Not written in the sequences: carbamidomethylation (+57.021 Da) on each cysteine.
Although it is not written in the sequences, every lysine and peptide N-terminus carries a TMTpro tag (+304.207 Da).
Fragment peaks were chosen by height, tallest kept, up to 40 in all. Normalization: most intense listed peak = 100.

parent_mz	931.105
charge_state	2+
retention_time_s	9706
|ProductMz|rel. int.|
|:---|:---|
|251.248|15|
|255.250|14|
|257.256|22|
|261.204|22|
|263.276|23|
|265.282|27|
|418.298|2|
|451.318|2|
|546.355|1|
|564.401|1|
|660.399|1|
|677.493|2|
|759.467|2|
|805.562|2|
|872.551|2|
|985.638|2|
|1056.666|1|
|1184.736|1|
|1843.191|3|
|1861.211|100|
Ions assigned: y1 (451.318); y2 (564.401); y3 (677.493); b1 (418.298); b2 (546.355); b4 (660.399); b5 (759.467); b6 (872.551); b7 (985.638); b8 (1056.666); b9 (1184.736); precursor (1861.211)
Hits:
1. LQGGVLLAQILK, 90%
Modifications: only the fixed ones; Molecular formula: C74[13C]14H155N17[15N]4O21; Matched intensity: 48%; From protein: Lysosomal acid phosphatase (Acp2, G3GYK2)

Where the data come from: Taxon: Cricetulus griseus. Sample conditions: run type: fraction series; strain: CHO-K1 GS; material: cells; extract: tryptic peptides, high pH reversed-phase fraction; fraction: fraction 4. Protease: trypsin. MS/MS acquired on timsTOF Pro.